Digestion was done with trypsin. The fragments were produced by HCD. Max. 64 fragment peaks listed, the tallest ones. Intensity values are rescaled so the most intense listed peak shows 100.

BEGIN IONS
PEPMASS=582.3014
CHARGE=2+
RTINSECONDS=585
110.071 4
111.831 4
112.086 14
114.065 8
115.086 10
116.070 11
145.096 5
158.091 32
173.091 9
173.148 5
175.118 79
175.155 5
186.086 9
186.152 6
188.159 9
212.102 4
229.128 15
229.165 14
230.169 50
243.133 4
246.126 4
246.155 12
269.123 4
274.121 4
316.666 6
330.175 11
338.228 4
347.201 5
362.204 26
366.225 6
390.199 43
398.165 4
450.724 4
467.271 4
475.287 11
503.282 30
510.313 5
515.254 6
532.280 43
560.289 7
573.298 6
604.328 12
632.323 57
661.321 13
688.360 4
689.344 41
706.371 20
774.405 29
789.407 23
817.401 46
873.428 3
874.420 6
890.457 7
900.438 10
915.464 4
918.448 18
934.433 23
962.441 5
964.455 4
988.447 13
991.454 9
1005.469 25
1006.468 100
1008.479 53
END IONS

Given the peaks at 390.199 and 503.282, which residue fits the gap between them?
The step is 113.083; leucine or isoleucine (L/I) has residue mass 113.084 and matches it.

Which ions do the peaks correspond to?
mz,ion
175.118,y1 +R
246.155,y2 +A
347.201,y3 +T
532.280,y5 +GQ
661.321,y6 +E
774.405,y7 +L
390.199,b1 +[TMT6plex]-C[Carbamidomethyl]
503.282,b2 +L
632.323,b3 +E
689.344,b4 +G
817.401,b5 +Q
918.448,b6 +T
158.091,y1-NH3
229.128,y2-NH3
330.175,y3-NH3
515.254,y5-NH3
900.438,b6-H2O
362.204,a1
475.287,a2
604.328,a3
789.407,a5
890.457,a6
573.298,prec-H2O++
145.096,int(TA-CO)
173.091,int(TA)
186.086,int(GQ)
243.133,int(LE)
112.086,immonium R-NH3
230.169,whole tag

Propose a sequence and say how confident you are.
{"[TMT6plex]-C[Carbamidomethyl]LEGQTAR": "confident"}

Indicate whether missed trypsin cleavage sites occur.
There are none.